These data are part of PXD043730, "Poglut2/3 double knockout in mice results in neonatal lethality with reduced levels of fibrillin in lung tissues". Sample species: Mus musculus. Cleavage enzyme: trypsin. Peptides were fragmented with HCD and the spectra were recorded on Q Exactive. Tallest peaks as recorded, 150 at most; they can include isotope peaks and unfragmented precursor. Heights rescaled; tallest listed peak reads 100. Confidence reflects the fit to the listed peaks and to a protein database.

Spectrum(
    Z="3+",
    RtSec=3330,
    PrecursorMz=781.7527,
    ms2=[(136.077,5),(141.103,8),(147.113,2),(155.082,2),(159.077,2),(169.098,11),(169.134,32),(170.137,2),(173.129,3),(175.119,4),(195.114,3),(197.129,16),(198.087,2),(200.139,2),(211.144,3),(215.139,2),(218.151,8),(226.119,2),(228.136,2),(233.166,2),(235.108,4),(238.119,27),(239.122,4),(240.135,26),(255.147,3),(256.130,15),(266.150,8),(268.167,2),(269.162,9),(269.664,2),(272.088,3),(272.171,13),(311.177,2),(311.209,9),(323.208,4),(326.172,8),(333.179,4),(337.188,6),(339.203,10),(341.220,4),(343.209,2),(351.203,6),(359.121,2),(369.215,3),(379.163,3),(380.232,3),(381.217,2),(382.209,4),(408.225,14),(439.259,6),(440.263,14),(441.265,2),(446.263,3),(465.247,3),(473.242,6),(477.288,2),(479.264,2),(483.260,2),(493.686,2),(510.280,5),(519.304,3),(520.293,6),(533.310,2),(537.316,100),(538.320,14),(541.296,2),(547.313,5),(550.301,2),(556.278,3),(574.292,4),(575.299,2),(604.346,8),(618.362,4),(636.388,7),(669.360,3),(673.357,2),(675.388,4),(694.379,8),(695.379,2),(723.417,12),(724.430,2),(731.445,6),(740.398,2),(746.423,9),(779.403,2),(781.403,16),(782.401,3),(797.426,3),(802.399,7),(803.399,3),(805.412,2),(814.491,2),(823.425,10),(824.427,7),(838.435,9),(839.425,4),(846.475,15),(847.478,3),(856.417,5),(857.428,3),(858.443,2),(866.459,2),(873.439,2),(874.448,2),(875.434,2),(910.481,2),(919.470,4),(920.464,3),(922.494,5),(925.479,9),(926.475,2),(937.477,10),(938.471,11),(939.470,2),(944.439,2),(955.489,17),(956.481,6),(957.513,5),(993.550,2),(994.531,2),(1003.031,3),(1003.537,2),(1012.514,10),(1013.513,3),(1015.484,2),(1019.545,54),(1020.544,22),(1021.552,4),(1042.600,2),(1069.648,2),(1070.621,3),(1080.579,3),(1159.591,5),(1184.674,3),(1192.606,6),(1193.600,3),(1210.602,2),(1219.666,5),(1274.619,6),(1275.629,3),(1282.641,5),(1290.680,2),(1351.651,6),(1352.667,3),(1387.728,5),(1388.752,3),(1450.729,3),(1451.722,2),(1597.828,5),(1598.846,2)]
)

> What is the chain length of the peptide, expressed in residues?
24 residues in total.

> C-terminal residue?
Arginine, R.

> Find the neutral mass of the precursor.
Subtract 1.00728 from the m/z and multiply the result by 3: 2342.236 Da.

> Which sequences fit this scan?
1. AAPVPPAAAPLLDFSSDSVPPAPR (prob. 99%)

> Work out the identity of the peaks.
175.119: y1, 272.171: y2, 343.209: y3, 440.263: y4, 537.316: y5, 269.162: y5 2+, 636.388: y6, 723.417: y7, 838.435: y8, 925.479: y9, 1012.514: y10, 1159.591: y11, 1274.619: y12, 1597.828: y15, 1003.031: y20 2+, 240.135: b3, 339.203: b4, 533.310: b6, 604.346: b7, 675.388: b8, 746.423: b9, 1069.648: b12, 1184.674: b13, 255.147: y2-NH3, 520.293: y5-NH3, 311.209: a4, 266.150: PPA internal, 268.167: APV internal, 337.188: PPAA internal, 381.217: SVPP internal, 408.225: PPAAA internal, 439.259: PLLD internal, 673.357: PLLDFS internal, 269.664: y5 2+ isotope, 441.265: y4 isotope, 538.320: y5 isotope, 926.475: y9 isotope, 1003.537: y20 2+ isotope, 1013.513: y10 isotope, 1275.629: y12 isotope

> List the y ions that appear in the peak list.
y1, y2, y3, y4, y5, y6, y7, y8, y9, y10, y11, y12, y15 and y20.

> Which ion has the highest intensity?
Assignment for m/z 537.316: y5, i.e. the last 5 residues (PPAPR), charge 1+.